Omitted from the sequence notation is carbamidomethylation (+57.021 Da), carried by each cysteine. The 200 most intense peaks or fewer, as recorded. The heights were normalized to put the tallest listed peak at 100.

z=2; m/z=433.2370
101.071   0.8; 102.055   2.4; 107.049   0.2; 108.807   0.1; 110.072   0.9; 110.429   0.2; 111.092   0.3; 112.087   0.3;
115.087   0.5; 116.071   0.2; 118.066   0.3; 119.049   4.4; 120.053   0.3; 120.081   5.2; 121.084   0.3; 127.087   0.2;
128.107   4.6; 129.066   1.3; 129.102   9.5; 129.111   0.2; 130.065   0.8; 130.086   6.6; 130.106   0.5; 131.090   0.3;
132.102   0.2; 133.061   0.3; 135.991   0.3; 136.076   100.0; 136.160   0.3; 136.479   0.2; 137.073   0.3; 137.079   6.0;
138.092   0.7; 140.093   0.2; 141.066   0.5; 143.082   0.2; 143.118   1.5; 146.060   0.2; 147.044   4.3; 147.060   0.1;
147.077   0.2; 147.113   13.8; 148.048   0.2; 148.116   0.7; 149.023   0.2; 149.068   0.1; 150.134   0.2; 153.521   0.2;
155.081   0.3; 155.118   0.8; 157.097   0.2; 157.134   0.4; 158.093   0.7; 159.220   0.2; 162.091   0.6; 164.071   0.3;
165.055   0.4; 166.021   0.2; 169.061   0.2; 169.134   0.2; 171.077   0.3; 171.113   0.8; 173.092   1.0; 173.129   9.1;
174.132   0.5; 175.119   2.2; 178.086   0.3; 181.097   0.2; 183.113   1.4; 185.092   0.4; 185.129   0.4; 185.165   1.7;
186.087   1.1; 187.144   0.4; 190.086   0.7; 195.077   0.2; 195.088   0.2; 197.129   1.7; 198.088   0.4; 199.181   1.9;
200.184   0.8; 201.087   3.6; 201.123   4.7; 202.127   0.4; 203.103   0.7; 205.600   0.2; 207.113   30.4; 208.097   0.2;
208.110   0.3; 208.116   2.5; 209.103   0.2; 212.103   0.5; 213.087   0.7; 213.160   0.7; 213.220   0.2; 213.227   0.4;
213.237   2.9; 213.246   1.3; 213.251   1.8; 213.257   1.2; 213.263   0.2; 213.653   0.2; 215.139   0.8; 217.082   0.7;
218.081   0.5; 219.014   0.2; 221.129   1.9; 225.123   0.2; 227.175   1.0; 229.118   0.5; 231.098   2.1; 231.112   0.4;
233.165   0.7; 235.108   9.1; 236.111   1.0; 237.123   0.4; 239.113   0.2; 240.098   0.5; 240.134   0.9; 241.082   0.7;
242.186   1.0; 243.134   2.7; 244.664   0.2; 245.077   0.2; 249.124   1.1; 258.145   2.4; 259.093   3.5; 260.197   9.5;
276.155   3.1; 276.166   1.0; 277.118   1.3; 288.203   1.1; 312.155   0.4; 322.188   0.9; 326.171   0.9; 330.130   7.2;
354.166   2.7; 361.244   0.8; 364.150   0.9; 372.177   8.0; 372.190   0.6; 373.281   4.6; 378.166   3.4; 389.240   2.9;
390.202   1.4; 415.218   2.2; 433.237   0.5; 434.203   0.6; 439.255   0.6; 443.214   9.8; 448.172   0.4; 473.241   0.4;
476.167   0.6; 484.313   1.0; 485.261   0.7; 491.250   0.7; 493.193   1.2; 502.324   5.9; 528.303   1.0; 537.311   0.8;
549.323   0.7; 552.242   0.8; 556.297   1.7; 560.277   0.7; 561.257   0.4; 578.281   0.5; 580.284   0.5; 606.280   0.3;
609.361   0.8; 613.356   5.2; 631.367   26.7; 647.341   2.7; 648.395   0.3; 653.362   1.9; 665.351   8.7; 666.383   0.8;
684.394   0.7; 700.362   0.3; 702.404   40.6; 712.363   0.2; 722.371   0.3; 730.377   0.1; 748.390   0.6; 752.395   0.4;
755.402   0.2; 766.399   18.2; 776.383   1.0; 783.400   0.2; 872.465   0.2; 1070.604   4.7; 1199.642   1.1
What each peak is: 102.055 -> Imm-E; 129.102 -> y1-H2O; 130.086 -> y1-NH3; 131.090 -> y1-NH3 isotope; 136.076 -> Imm-Y; 147.113 -> y1; 148.116 -> y1 isotope; 173.092 -> internal AE-CO; 199.181 -> internal LI-CO; 201.087 -> internal AE; 207.113 -> a2; 208.116 -> a2 isotope; 215.139 -> internal EL-CO; 225.123 -> internal EL-H2O; 227.175 -> internal LI; 231.098 -> internal EE-CO; 235.108 -> b2; 236.111 -> b2 isotope; 241.082 -> internal EE-H2O; 242.186 -> y2-H2O; 243.134 -> internal EL; 259.093 -> internal EE; 260.197 -> y2; 330.130 -> internal AEE; 354.166 -> internal EEL-H2O; 364.150 -> b3; 372.177 -> internal EEL; 373.281 -> y3; 433.237 -> p++; 443.214 -> internal AEEL; 484.313 -> y4-H2O; 485.261 -> internal EELI; 493.193 -> b4; 502.324 -> y4; 578.281 -> a5; 606.280 -> b5; 613.356 -> y5-H2O; 631.367 -> y5; 684.394 -> y6-H2O; 702.404 -> y6
Assignment: YAEELIK
Assignment confidence: 99%
Modified residues: none; Elemental formula: C40H64N8O13; Theoretical neutral mass: 864.4593 Da; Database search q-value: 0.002; Precursor neutral mass: 864.459 Da

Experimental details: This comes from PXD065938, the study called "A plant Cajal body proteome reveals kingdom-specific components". The sample is from Nicotiana benthamiana. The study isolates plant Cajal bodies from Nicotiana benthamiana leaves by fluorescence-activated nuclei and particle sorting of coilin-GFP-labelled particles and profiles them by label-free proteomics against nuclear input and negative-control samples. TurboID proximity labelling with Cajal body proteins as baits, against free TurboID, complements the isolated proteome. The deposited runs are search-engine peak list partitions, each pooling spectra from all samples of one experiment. Conditions of this sample: material: leaf; extract: streptavidin-enriched biotinylated proteins; treatment: biotin labelling; method: Q Exactive HF, top7; pooled peak list. enzyme=trypsin. Where isotope peaks gave a fragment's charge, it was converted to its singly charged m/z.